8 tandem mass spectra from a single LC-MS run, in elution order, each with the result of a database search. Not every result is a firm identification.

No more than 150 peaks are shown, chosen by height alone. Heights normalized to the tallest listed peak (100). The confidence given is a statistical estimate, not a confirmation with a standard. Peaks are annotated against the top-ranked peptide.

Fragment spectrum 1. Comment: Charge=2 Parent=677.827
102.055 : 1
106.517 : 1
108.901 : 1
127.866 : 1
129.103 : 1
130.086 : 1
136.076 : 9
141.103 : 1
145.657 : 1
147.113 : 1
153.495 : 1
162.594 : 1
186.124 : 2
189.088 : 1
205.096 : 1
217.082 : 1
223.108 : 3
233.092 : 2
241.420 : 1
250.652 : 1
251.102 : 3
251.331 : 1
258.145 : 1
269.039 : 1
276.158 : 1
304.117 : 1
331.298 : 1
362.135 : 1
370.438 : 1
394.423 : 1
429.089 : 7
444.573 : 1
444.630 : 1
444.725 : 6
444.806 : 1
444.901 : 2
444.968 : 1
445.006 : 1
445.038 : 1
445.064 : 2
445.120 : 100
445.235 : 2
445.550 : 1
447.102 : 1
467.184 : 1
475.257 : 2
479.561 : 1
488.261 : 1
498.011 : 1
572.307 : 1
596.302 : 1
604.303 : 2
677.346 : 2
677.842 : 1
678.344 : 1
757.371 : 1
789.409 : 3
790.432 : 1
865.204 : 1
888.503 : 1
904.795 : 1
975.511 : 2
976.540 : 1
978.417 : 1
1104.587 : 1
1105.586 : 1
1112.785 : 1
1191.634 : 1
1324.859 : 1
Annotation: imm(E) = 102.055, y1-18 = 129.103, y1-17 = 130.086, imm(Y) = 136.076, y1 = 147.113, a2 = 223.108, b2-18 = 233.092, b2 = 251.102, y2-18 = 258.145, y2 = 276.158, b3-18 = 362.135, b4 = 467.184, y4 = 475.257, y8(2+) = 488.261, y10(2+) = 596.302, y5 = 604.303, y6 = 789.409, y8 = 975.511
Interpretation: YSESVK(+57.02)EAQEK
Conf.: 75%

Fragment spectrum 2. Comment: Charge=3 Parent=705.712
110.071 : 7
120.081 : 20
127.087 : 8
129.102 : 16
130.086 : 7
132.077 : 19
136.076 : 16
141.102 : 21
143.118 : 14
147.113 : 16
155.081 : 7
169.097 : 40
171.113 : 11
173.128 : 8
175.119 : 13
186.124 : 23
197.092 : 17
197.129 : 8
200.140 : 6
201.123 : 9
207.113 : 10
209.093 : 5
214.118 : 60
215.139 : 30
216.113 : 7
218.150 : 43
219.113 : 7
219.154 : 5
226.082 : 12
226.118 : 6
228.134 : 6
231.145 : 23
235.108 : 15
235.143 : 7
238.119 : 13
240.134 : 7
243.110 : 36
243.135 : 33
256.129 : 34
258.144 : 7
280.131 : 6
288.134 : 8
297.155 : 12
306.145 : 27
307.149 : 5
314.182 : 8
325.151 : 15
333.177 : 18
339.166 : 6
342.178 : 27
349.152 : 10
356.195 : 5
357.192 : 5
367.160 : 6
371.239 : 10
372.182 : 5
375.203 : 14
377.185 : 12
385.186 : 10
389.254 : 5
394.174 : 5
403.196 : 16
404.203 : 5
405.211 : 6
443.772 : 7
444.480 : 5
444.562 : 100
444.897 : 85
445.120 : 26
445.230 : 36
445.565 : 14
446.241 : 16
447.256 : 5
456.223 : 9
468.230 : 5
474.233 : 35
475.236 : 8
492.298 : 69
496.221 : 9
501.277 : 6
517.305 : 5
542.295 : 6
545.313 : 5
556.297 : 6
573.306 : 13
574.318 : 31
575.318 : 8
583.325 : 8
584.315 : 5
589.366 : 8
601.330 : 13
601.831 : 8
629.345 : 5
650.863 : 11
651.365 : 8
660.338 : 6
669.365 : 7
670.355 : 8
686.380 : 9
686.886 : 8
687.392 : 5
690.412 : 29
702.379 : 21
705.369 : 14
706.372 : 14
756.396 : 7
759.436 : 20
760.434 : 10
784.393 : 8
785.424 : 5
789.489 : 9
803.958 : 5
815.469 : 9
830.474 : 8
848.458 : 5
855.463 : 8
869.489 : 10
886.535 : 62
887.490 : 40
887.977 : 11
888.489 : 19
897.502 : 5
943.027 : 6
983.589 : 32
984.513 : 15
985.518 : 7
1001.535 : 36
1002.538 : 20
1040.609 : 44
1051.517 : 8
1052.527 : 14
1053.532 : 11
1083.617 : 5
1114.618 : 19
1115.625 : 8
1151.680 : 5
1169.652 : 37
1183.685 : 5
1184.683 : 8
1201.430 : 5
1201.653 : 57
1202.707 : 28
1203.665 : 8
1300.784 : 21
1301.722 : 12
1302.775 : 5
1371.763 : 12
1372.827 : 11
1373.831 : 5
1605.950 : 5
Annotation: imm(F) = 120.081, y1-18 = 129.102, y1-17 = 130.086, y1 = 147.113, a2 = 186.124, b2-17 = 197.092, y2-18 = 200.140, y2-17 = 201.123, b2 = 214.118, y2 = 218.150, y2 M+1 = 219.154, internal PAS-18 = 238.119, internal AVS-18 = 240.134, internal NGA = 243.110, internal PAS = 256.129, internal AVS = 258.144, internal ASF-18 = 288.134, internal QPA = 297.155, internal ASF = 306.145, internal ASF M+1 = 307.149, a3 = 314.182, b3-17 = 325.151, y3 = 333.177, b3 = 342.178, internal LNGA = 356.195, internal PASF = 403.196, internal PASF M+1 = 404.203, internal SFAV = 405.211, internal PASFA = 474.233, internal PASFA M+1 = 475.236, y10(2+) = 501.277, internal PASFAV = 573.306, y6 = 574.318, y6 M+1 = 575.318, y12(2+) = 601.330, y12(2+) M+1 = 601.831, y13(2+) = 650.863, y13(2+) M+1 = 651.365, y14(2+) = 686.380, y14(2+) M+1 = 686.886, y14(2+) M+2 = 687.392, y7 = 759.436, y7 M+1 = 760.434, y8 = 830.474, y9-18 = 869.489, y9 = 887.490, y9 M+1 = 888.489, y10-17 = 984.513, y10-17 M+1 = 985.518, y10 = 1001.535, y10 M+1 = 1002.538, y11 = 1114.618, y11 M+1 = 1115.625, y12 = 1201.653, y14 = 1371.763
Interpretation: VNQPASFAVSLNGAK(+57.02)GAIDAK
Conf.: 75%

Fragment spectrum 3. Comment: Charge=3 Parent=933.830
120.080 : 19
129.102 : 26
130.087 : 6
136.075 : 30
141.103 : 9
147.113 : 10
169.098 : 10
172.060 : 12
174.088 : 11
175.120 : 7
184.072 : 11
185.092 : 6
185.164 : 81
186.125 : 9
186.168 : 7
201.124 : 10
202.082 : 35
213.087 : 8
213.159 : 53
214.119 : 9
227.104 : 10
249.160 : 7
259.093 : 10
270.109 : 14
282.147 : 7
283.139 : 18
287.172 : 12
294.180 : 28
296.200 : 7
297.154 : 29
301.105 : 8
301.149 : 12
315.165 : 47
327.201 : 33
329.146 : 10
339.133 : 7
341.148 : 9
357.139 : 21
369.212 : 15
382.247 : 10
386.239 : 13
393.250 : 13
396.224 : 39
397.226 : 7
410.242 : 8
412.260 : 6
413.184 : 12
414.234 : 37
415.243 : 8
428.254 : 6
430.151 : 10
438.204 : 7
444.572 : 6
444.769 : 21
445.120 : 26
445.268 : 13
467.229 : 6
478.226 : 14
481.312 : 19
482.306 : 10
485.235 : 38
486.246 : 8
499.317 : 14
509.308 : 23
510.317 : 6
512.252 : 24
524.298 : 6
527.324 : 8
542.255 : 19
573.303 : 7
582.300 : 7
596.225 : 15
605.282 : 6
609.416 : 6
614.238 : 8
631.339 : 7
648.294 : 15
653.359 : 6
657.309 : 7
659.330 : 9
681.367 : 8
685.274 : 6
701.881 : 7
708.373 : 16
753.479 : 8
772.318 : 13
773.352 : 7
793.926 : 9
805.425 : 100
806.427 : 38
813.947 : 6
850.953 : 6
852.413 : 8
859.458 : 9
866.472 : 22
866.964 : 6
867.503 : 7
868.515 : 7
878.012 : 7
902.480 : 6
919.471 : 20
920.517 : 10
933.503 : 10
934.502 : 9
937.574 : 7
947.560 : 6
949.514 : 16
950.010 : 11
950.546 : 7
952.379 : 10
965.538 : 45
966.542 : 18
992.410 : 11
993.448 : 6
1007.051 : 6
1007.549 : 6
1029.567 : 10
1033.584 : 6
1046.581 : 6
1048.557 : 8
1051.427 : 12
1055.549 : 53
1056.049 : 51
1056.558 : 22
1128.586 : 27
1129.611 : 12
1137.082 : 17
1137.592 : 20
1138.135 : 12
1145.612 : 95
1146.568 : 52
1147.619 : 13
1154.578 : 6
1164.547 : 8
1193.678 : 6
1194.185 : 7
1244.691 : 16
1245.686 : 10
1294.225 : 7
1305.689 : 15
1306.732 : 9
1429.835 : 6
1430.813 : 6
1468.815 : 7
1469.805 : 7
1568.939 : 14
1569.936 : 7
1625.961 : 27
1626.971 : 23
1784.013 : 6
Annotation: imm(F) = 120.080, y1-18 = 129.102, y1-17 = 130.087, imm(Y) = 136.075, y1 = 147.113, a2 = 185.164, a2 M+1 = 186.168, b2 = 213.159, internal PDG = 270.109, internal PPS = 282.147, internal VNS-18 = 283.139, y2 = 294.180, y5-18(2+) = 297.154, internal VNS = 301.149, internal NSL = 315.165, b3 = 327.201, internal PDGS = 357.139, a4 = 386.239, y3 = 393.250, b4-18 = 396.224, b4-18 M+1 = 397.226, internal PPSM = 413.184, b4 = 414.234, internal NSLY = 478.226, internal PVK(+57.02)V = 481.312, internal PDGSK = 485.235, b5-18 = 509.308, internal PPSMV = 512.252, b5 = 527.324, y6 = 708.373, y7 = 805.425, y7 M+1 = 806.427, y8 = 919.471, y17(2+) = 949.514, y17(2+) M+1 = 950.010, y19(2+) = 1055.549, y19(2+) M+1 = 1056.049, y19(2+) M+2 = 1056.558, y20(2+) = 1137.082, y20(2+) M+1 = 1137.592
Interpretation: LVNSLYPDGSKPVK(+57.02)VPENPPSMVFK
Conf.: 35%
Not ruled out: LVNSLYPDGSK(+57.02)PVKVPENPPSMVFK 30%
The peaks do not settle the modification site.

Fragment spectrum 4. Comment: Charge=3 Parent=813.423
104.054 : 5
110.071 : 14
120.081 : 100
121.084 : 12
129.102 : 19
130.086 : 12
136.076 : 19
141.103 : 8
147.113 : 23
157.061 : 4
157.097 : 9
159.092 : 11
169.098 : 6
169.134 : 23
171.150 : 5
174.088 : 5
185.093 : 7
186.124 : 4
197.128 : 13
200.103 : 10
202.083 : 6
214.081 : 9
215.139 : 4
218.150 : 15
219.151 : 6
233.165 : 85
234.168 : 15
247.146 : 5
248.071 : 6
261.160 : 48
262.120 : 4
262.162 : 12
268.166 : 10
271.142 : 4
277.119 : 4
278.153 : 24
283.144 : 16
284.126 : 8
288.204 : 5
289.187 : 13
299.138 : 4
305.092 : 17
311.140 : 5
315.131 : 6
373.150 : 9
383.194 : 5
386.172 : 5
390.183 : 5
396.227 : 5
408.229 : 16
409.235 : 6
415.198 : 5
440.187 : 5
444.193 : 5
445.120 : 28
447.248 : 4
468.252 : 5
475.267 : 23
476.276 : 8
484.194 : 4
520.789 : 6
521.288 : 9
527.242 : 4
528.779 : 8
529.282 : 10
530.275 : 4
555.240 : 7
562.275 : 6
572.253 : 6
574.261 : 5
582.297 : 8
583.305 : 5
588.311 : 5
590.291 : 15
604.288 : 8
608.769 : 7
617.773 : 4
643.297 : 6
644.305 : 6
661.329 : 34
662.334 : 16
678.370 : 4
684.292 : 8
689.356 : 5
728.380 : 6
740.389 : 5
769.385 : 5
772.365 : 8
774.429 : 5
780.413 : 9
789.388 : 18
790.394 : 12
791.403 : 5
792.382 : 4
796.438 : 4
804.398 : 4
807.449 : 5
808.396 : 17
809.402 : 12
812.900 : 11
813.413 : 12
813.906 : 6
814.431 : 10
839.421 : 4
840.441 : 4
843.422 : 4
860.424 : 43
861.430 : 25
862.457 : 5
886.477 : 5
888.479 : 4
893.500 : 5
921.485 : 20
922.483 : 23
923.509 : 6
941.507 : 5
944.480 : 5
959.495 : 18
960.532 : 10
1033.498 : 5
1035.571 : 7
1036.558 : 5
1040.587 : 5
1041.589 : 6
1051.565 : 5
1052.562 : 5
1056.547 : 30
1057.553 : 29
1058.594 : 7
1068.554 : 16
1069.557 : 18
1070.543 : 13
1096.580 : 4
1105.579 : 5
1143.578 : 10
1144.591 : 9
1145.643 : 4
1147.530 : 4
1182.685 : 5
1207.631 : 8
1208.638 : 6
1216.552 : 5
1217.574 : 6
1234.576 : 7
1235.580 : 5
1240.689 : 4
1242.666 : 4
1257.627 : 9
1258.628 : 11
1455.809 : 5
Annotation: imm(F) = 120.081, imm(F) M+1 = 121.084, y1-18 = 129.102, y1-17 = 130.086, y1 = 147.113, internal SP-28 = 157.097, imm(W) = 159.092, internal PV-28 = 169.134, internal NS-28 = 174.088, internal SP = 185.093, internal PV = 197.128, internal AQ = 200.103, internal NS = 202.083, y2 = 218.150, internal FV-28 = 219.151, a2 = 233.165, a2 M+1 = 234.168, internal FV = 247.146, b2 = 261.160, internal NF = 262.120, b2 M+1 = 262.162, internal PVA = 268.166, internal AQA = 271.142, y3 = 289.187, internal NSP = 299.138, internal QAD = 315.131, internal ADW = 373.150, internal PVAQ = 396.227, b3 = 408.229, b3 M+1 = 409.235, y4 = 475.267, y10(2+) = 528.779, y10(2+) M+1 = 529.282, y5 = 590.291, y6 = 661.329, y6 M+1 = 662.334, b12(2+) = 740.389, y7-17 = 772.365, y7 = 789.388, y7 M+1 = 790.394, y7 M+2 = 791.403, b6 = 807.449, y8 = 860.424, y8 M+1 = 861.430, b7 = 921.485, b7 M+1 = 922.483, y9 = 959.495, y10 = 1056.547, y10 M+1 = 1057.553, b8 = 1068.554, b8 M+1 = 1069.557, y11 = 1143.578, y11 M+1 = 1144.591, y12 = 1257.627, y12 M+1 = 1258.628
Interpretation: FLFVDK(+57.02)NFINSPVAQADWAAK
Conf.: 70%

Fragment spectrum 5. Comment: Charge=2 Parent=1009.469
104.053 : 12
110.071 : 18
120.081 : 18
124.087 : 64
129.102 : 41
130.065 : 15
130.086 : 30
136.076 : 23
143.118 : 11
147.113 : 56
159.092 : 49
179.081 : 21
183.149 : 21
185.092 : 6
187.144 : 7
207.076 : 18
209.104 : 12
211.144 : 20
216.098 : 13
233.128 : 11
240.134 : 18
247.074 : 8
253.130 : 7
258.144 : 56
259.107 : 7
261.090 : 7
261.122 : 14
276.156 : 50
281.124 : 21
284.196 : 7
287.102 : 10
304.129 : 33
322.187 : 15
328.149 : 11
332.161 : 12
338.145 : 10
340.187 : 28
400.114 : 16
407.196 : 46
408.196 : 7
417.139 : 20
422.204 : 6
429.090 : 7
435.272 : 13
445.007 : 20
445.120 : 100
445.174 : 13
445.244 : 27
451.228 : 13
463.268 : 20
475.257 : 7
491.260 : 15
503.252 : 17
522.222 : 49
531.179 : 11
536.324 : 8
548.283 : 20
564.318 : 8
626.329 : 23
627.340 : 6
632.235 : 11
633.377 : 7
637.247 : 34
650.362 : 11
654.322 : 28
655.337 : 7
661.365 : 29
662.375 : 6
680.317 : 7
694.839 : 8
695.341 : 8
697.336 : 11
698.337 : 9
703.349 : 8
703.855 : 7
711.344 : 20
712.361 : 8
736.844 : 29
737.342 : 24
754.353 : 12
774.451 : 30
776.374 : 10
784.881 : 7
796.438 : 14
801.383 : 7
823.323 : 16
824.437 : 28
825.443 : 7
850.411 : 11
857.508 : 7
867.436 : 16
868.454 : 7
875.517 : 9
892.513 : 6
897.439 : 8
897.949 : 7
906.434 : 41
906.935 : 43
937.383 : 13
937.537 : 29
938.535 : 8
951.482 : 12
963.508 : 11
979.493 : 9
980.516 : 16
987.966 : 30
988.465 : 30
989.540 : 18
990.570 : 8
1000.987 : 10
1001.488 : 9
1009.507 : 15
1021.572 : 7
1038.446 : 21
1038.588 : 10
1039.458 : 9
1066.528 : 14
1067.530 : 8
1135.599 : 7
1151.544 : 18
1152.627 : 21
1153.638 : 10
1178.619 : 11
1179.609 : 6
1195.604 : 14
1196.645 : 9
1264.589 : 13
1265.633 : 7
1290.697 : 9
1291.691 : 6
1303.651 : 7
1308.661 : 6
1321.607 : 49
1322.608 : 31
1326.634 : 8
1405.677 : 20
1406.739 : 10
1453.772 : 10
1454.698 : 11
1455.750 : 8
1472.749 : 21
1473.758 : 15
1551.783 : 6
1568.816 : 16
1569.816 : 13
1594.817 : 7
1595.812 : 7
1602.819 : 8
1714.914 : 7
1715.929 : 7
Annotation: imm(M) = 104.053, imm(H) = 110.071, y1-18 = 129.102, y1-17 = 130.086, imm(Y) = 136.076, y1 = 147.113, imm(W) = 159.092, a2 = 233.128, y2-18 = 258.144, b2 = 261.122, y2 = 276.156, internal GII = 284.196, internal PIE = 340.187, y3 = 407.196, y3 M+1 = 408.196, internal WDD = 417.139, a4 = 475.257, b4 = 503.252, y4 = 522.222, internal NWDD = 531.179, y5 = 637.247, b5 = 697.336, b5 M+1 = 698.337, b6 = 754.353, y6 = 823.323, b7 = 867.436, y7 = 937.383, b8 = 980.516, b10 = 1195.604, y10 = 1264.589, y11 = 1321.607, y11 M+1 = 1322.608
Interpretation: YPIEH(+57.02)GIITNWDDMEK
Conf.: 70%

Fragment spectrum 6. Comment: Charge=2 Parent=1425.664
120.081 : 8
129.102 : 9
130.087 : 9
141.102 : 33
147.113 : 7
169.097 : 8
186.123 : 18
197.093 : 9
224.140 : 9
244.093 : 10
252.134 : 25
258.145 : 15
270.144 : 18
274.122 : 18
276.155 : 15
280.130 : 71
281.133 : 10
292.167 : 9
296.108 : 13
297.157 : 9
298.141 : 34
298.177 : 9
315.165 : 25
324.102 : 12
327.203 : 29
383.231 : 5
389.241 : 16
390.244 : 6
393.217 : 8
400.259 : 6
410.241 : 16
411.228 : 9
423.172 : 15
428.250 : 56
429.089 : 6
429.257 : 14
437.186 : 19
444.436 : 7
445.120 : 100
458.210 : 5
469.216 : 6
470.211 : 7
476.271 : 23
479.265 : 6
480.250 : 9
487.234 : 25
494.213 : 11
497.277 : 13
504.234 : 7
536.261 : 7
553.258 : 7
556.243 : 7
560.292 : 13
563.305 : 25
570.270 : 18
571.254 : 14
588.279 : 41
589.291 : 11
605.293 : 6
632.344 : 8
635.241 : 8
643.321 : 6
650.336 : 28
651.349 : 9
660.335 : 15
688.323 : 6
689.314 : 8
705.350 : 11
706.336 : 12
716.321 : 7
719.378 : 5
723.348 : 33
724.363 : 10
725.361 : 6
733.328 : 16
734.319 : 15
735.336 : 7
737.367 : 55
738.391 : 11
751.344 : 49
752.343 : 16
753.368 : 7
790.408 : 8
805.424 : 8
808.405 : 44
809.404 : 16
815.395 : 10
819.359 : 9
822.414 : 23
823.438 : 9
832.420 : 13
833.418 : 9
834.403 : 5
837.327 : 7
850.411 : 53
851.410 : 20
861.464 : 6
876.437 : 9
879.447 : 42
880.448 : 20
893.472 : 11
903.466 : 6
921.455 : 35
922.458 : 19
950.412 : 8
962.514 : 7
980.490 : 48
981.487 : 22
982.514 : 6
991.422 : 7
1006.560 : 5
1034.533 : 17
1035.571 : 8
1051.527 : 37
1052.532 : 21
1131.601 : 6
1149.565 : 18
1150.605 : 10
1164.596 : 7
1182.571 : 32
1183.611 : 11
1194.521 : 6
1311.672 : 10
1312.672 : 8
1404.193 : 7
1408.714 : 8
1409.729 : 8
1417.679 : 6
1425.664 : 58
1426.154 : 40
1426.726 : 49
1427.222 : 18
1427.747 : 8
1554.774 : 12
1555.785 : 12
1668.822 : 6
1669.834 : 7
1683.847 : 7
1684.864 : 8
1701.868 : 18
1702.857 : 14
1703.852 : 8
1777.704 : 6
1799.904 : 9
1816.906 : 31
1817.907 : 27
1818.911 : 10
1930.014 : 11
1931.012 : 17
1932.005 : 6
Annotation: imm(F) = 120.081, y1-18 = 129.102, y1-17 = 130.087, y1 = 147.113, internal EN = 244.093, y2-18 = 258.145, internal LC(+57.02) = 274.122, y2 = 276.155, internal C(+57.02)Y-28 = 296.108, b2-18 = 297.157, b2-17 = 298.141, b2 = 315.165, internal C(+57.02)Y = 324.102, y3 = 389.241, y3 M+1 = 390.244, a3 = 400.259, b3-18 = 410.241, b3-17 = 411.228, internal C(+57.02)YV = 423.172, b3 = 428.250, b3 M+1 = 429.257, internal LC(+57.02)Y = 437.186, y4 = 476.271, y5 = 563.305, b4-18 = 570.270, b4-17 = 571.254, b4 = 588.279, y6 = 650.336, a5 = 723.348, b5-18 = 733.328, b5-17 = 734.319, y7 = 737.367, b5 = 751.344, b5 M+1 = 752.343, y8 = 808.405, y8 M+1 = 809.404, a6 = 822.414, b6 = 850.411, b6 M+1 = 851.410, y9 = 879.447, y9 M+1 = 880.448, b7 = 921.455, b7 M+1 = 922.458, y10 = 980.490, y10 M+1 = 981.487, b8 = 1034.533, y11 = 1051.527, y11 M+1 = 1052.532, b9 = 1149.565, y12 = 1182.571, prec(2+) = 1425.664, prec(2+) M+1 = 1426.154
Interpretation: (+57.02)-EKLC(+57.02)YVALDFENEMATAASSSSLEK
Conf.: 75%

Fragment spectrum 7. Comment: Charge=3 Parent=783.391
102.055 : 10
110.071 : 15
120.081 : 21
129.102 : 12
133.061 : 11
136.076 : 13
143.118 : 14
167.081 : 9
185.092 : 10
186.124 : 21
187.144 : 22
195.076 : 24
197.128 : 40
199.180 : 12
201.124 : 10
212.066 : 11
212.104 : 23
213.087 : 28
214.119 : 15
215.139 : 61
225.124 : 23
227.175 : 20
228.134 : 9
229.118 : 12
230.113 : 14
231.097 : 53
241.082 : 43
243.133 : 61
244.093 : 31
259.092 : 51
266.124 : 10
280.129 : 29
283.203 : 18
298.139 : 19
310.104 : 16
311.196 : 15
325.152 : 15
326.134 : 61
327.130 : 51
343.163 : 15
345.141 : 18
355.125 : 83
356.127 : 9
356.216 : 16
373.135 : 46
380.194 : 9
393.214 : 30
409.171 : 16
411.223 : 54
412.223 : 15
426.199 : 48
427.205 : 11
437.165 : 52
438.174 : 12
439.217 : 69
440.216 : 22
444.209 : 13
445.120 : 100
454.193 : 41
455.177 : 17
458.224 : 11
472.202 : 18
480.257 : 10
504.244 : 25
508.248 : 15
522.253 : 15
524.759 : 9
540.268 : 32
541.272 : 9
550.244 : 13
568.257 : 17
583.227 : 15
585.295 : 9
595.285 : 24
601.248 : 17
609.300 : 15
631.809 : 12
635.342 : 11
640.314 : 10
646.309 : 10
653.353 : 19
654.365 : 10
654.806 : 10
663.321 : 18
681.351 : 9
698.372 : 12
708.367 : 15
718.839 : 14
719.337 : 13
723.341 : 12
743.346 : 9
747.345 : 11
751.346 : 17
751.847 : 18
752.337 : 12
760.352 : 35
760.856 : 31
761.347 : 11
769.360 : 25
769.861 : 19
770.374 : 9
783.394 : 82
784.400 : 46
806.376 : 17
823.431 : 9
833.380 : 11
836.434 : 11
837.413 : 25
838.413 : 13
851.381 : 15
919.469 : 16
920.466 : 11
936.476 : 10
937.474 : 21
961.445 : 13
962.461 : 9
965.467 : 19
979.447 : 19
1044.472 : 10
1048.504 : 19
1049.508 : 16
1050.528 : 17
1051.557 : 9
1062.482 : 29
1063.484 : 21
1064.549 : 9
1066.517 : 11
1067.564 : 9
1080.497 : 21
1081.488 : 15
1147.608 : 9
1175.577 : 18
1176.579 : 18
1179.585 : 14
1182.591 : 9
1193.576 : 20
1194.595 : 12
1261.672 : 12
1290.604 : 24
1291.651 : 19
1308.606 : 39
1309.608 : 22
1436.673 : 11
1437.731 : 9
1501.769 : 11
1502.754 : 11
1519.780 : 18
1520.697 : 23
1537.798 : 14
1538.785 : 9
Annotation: a1 = 102.055, imm(H) = 110.071, y2 = 229.118, a2 = 231.097, b2-18 = 241.082, b2 = 259.092, y3-18 = 325.152, y3-17 = 326.134, y3 = 343.163, a3 = 345.141, b3-18 = 355.125, b3-18 M+1 = 356.127, internal LLE = 356.216, b3 = 373.135, internal EIH = 380.194, b7(2+) = 426.199, y4-17 = 439.217, y4-17 M+1 = 440.216, a4 = 444.209, b4-18 = 454.193, b4-17 = 455.177, internal QTLD = 458.224, b4 = 472.202, internal IHQT = 480.257, internal EIHQ = 508.248, y5-17 = 568.257, y5 = 585.295, b5 = 601.248, b11(2+) = 654.806, y6-17 = 681.351, y6 = 698.372, b12(2+) = 718.839, b12(2+) M+1 = 719.337, b13-18(2+) = 760.352, b13-18(2+) M+1 = 760.856, b13(2+) = 769.360, b13(2+) M+1 = 769.861, prec(3+) = 783.394, b7-18 = 833.380, b7 = 851.381, b8-18 = 961.445, b8 = 979.447, b9-18 = 1062.482, b9-18 M+1 = 1063.484, b9 = 1080.497, b10-18 = 1175.577, b10-18 M+1 = 1176.579, b10 = 1193.576, b11-18 = 1290.604, b11 = 1308.606, b11 M+1 = 1309.608, b12 = 1436.673, b13-17 = 1520.697
Interpretation: EENVEIHQTLDQTLLELNN(-17.03)L
Conf.: 40%
Not ruled out: EENVEIHQTLDQTLLELN(-17.03)NL 30%
The peaks do not settle the modification site.

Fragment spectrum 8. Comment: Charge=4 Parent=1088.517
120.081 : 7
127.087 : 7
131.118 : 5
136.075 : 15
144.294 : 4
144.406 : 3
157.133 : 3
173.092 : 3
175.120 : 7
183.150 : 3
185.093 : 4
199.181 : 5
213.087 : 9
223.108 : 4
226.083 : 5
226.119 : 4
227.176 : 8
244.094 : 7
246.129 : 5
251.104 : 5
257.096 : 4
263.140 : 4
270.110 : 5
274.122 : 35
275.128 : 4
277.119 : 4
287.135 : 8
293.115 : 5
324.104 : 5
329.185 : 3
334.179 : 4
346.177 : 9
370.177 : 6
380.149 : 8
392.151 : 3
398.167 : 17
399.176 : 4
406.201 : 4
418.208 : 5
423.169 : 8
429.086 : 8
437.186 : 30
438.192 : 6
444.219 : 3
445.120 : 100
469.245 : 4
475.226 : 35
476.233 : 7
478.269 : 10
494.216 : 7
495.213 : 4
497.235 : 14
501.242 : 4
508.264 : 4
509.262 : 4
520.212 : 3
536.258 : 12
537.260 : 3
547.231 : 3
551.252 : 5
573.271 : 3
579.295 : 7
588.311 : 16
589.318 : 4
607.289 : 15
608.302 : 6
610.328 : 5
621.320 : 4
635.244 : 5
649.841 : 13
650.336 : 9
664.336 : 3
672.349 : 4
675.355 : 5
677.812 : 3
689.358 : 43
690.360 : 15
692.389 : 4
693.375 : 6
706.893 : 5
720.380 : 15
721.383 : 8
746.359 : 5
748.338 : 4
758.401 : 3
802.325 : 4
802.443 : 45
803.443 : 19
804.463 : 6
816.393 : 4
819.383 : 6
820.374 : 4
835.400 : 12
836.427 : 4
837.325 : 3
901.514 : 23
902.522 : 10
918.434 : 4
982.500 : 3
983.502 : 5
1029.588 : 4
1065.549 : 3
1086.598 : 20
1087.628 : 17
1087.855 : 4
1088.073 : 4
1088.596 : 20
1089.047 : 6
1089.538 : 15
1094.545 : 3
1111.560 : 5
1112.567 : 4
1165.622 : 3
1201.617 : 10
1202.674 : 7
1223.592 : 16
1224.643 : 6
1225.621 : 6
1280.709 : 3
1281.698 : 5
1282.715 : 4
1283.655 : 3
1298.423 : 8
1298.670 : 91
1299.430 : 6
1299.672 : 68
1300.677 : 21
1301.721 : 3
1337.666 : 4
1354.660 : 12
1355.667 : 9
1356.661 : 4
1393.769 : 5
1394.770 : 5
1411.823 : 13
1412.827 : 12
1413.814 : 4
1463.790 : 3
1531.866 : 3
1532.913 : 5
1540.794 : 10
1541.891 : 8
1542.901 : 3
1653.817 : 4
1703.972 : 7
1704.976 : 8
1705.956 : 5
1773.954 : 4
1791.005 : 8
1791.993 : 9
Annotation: imm(F) = 120.081, imm(Y) = 136.075, internal AT = 173.092, y1 = 175.120, internal PD-28 = 185.093, internal PD = 213.087, internal SY-28 = 223.108, internal NE-18 = 226.083, internal NE = 244.094, a2 = 246.129, internal SY = 251.104, internal YV = 263.140, internal PDG = 270.110, b2 = 274.122, b2 M+1 = 275.128, internal FE = 277.119, y2-17 = 287.135, internal YE = 293.115, internal C(+57.02)Y = 324.104, internal YVA = 334.179, internal SYE = 380.149, internal PDGQ = 398.167, internal YEL = 406.201, y3 = 418.208, internal C(+57.02)YV = 423.169, b3 = 437.186, b3 M+1 = 438.192, y4 = 475.226, y4 M+1 = 476.233, internal PDGQV = 497.235, b4 = 536.258, b4 M+1 = 537.260, a5 = 579.295, y5 = 588.311, y5 M+1 = 589.318, b5 = 607.289, y12(2+) = 649.841, y6 = 689.358, y6 M+1 = 690.360, b6 = 720.380, b6 M+1 = 721.383, y7 = 802.443, y7 M+1 = 803.443, b7 = 835.400, y8 = 901.514, y8 M+1 = 902.522, y9 = 1029.588, y10 = 1086.598, y11 = 1201.617, y12 = 1298.670, y12 M+1 = 1299.672, y12 M+2 = 1300.677, y14 = 1540.794
Interpretation: LC(+57.02)YVALDFEQ(+0.98)EMATVASSSSLEKSYELPDGQVITIGNER
Conf.: 55%
Not ruled out: LC(+57.02)YVALDFEQEMATVASSSSLEKSYELPDGQVITIGNER as its M+1 isotope 35%
Deamidation and a 13C precursor both add about 1 Da.
Protein match: POTE ankyrin domain family member F (POTEF, A5A3E0)

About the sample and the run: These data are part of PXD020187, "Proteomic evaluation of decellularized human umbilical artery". The biological material was derived from Homo sapiens. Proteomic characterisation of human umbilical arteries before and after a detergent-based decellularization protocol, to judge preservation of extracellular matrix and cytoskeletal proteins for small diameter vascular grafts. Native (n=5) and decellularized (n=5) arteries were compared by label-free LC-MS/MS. Experimental condition: material: umbilical artery; treatment: native (not decellularized). The proteins had been digested by trypsin. Mass spectrometer LTQ, fragmentation HCD.